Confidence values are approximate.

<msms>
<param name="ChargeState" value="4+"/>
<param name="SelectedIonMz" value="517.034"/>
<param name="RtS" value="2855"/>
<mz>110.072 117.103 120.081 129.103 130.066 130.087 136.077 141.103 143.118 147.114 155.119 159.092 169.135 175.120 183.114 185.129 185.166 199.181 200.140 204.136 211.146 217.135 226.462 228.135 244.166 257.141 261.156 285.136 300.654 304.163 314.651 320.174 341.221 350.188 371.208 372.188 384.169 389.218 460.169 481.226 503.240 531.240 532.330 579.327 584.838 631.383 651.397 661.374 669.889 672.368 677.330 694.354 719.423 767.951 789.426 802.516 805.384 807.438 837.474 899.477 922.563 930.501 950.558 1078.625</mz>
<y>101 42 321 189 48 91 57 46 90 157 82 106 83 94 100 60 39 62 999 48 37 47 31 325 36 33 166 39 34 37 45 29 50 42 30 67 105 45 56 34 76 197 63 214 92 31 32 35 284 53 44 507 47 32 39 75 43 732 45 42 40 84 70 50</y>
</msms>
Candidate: VM[Oxidation]HFPVGILRPNWLQGGK [confident, 99%]
PTMs: oxidation on M2 | Elemental formula: C96H149N27O22S | Share of listed intensity explained: 33% | Cleavages seen: 10 of 17 | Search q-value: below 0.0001 | Observed mass: 2064.107 Da | Stretches of unproven order: V1-H3, G7-I8, L9-R10, P11-L14
Ion assignments:
ion	m/z
immonium H	110.072
immonium F	120.081
y1-H2O	129.103
y1-NH3	130.087
y1	147.114
immonium W	159.092
b2-CH4SO	183.114
y2	204.136
y3	261.156
b5^2+	314.651
b3-CH4SO	320.174
y4-H2O	371.208
y4-NH3	372.188
b3	384.169
y4	389.218
b4	531.240
y10^2+	584.838
y12-NH3^2+	661.374
y12^2+	669.889
y13^2+	719.423
y14^2+	767.951
y8	899.477

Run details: Digestion enzyme: trypsin. Fragmentation method: HCD.